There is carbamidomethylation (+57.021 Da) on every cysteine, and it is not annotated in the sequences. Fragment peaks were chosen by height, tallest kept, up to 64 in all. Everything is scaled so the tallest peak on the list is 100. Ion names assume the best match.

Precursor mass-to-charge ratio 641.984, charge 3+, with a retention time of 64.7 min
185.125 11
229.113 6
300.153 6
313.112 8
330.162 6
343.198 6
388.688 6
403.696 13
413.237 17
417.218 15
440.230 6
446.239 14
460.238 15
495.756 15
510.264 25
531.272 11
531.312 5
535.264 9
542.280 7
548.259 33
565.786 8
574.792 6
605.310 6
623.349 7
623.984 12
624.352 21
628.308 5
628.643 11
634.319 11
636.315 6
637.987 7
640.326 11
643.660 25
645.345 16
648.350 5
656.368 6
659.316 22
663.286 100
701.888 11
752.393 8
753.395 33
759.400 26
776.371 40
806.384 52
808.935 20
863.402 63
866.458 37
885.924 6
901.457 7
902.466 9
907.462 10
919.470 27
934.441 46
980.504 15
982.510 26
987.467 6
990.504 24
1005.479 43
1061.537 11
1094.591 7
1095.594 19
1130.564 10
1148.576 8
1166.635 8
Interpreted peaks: b6++ = 330.162, b3 = 343.198, y6++ = 388.688, b7++ = 403.696, y3 = 417.218, b8++ = 460.238, b9++ = 495.756, b10++ = 531.272, y4 = 548.259, b11-H2O++ = 565.786, b11++ = 574.792, prec-NH3+++ = 636.315, b6 = 659.316, y5 = 663.286, y6 = 776.371, b7 = 806.384, y7 = 863.402, b8-H2O = 901.457, b8 = 919.470, y8 = 934.441, y9-H2O = 987.467, b9 = 990.504, y9 = 1005.479, b10 = 1061.537, b11-H2O = 1130.564, b11 = 1148.576
Call: DKVGMQFLAASLDMNQR
Posterior probability: 99%
Modified residues: none; Explained intensity: 55%; Backbone bonds with an ion: 10 of 16; From protein: Internal virion protein (gp36, A9J7C3); Protein positions: 238-254; Precursor neutral mass: 1922.930 Da

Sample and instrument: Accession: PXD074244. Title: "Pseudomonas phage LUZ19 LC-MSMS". The sample comes from Pseudomonas phage LUZ19. The digest was prepared with trypsin. Instrument: impact II.